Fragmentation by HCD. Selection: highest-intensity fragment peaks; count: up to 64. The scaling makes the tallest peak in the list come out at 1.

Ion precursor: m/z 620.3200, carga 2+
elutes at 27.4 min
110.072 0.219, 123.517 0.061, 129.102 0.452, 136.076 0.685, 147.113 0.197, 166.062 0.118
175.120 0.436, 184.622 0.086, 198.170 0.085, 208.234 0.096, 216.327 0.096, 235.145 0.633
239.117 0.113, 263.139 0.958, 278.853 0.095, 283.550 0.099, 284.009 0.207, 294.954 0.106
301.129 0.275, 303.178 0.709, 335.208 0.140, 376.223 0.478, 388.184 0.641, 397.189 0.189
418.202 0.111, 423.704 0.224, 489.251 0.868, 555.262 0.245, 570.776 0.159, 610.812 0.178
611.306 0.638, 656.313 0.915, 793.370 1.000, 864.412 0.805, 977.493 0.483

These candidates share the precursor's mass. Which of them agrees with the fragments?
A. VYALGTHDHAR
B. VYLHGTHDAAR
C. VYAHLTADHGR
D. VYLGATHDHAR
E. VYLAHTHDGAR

The peptide is VYLAHTHDGAR (E).

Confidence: 0.99
What each peak is:
* 175.120 = y1
* 303.178 = y3
* 418.202 = y4
* 555.262 = y5
* 656.313 = y6
* 793.370 = y7
* 397.189 = y7^2+
* 864.412 = y8
* 977.493 = y9
* 489.251 = y9^2+
* 570.776 = y10^2+
* 263.139 = b2
* 376.223 = b3
* 388.184 = y7-H2O^2+
* 423.704 = y8-H2O^2+
* 235.145 = a2
* 611.306 = prec-H2O^2+
* 239.117 = int. HT
* 110.072 = imm. H
* 136.076 = imm. Y